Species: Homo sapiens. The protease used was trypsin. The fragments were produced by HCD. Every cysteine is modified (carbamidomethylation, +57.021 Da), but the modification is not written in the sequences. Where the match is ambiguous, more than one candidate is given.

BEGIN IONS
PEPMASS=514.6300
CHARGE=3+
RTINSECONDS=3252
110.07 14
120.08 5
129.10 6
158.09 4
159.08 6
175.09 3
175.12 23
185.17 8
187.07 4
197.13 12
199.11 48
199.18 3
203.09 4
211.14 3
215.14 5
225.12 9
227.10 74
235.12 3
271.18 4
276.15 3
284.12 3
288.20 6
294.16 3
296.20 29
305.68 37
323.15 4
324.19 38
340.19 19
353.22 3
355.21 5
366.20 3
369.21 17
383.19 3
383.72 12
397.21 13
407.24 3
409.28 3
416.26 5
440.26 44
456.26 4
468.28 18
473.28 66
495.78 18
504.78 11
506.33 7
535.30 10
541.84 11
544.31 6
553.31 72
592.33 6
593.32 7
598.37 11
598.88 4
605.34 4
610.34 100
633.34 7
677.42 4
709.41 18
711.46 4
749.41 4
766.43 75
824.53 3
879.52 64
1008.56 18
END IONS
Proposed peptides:
- [Gln->pyro-Glu]-QLVLPELGVHGQLR [firm, 99%]
PTMs: cyclisation to pyroglutamate on the N-terminus
Formula: C70H116N20O19
Precursor mass error: -2.8 ppm
Share of listed intensity explained: 84%
Backbone bonds with an ion: 12 of 13
Fragment assignments:
- y1, 175.12
- y2, 288.20
- y3, 416.26
- y4, 473.28
- y5, 610.34
- y5^2, 305.68
- y6, 709.41
- y6^2, 355.21
- y7, 766.43
- y7^2, 383.72
- y8, 879.52
- y8^2, 440.26
- y9, 1008.56
- y9^2, 504.78
- y10^2, 553.31
- b2, 225.12
- b3, 324.19
- y1-NH3, 158.09
- y2-NH3, 271.18
- y4-NH3, 456.26
- y5-NH3, 593.32
- y7-NH3, 749.41
- y9-H2O^2, 495.78
- y10-H2O^2, 544.31
- a2, 197.13
- a3, 296.20
- int. PE-CO, 199.11
- int. LP, 211.14
- int. PE, 227.10
- int. GVH, 294.16
- int. HGQ, 323.15
- int. LPE, 340.19
- int. PELG, 397.21
- int. LGVH, 407.24
- int. PELGVH, 633.34
- imm. H, 110.07